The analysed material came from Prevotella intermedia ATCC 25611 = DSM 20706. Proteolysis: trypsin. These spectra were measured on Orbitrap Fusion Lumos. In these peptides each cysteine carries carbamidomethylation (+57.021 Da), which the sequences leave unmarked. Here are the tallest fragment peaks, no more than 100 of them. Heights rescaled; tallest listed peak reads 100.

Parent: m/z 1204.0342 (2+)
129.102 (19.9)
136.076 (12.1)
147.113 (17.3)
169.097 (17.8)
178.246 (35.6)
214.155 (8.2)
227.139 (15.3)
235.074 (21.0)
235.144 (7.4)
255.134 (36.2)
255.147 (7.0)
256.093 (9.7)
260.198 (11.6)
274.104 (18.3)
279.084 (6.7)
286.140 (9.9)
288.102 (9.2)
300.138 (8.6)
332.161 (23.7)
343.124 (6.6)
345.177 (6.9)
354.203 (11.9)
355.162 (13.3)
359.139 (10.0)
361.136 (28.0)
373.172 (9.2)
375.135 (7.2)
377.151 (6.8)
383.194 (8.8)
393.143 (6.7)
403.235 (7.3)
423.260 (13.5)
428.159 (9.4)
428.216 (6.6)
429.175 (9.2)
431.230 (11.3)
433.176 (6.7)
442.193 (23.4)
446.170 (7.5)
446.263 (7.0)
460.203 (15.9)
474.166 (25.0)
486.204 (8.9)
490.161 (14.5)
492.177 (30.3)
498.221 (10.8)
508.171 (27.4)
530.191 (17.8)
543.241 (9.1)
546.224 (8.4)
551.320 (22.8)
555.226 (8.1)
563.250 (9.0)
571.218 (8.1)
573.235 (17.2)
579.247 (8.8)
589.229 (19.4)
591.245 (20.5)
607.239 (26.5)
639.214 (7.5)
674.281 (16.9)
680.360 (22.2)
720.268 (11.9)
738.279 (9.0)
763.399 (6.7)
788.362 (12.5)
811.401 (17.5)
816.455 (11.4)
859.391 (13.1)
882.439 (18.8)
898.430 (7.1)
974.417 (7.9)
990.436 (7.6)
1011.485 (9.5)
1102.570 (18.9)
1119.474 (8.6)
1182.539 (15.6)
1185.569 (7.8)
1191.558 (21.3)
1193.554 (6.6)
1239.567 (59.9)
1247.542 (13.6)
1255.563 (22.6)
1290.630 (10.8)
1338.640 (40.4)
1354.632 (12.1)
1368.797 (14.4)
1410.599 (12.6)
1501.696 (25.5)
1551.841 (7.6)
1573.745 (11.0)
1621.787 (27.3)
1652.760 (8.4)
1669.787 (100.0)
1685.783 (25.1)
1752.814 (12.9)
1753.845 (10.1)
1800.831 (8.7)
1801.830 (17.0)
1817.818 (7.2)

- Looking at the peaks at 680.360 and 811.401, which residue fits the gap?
  Peak-to-peak difference 131.041; matches methionine (M), residue mass 131.040.

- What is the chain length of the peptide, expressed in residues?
  Length: 22 residues.

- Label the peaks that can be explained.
  y1-H2O	129.102
imm(Y)	136.076
y1	147.113
b2	235.074
internal SAD-H2O	256.093
y2	260.198
internal SAD	274.104
internal ADV	286.140
internal MPA	300.138
internal PAY	332.161
internal SSAD	361.136
internal SADV	373.172
b4-H2O	375.135
b4	393.143
y3	423.260
internal PAYV	431.230
internal NEAM	446.170
b5-H2O	490.161
b5	508.171
b6-CH4SO	543.241
y4	551.320
a6	579.247
b6-H2O	589.229
b6	607.239
b7-CH4SO	674.281
y5	680.360
b7-H2O	720.268
b7	738.279
y6	811.401
y7	882.439
y8	1011.485
y10	1182.539
y11	1239.567
y12	1338.640
y13	1501.696
y15-NH3	1652.760
y15	1669.787
y16	1800.831
y16 M+1	1801.830

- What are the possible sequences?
  M(+15.99)SSADVMPAYVGGNEAMEQYLK, 0.98

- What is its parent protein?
  Cytochrome C biogenesis protein (CTM58_09490, A0A2M8TWF1), residues 177 to 198; it is shared, with other genes numbering 10.

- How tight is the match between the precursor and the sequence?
  Taking 1204.0344 as the calculated m/z, the error equals -0.1 ppm.

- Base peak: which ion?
  Ion: y15. m/z: 1669.787. Corresponds to the last 15 residues (PAYVGGNEAMEQYLK), charge 1+.

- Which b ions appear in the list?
  b2, b4, b5, b6 and b7.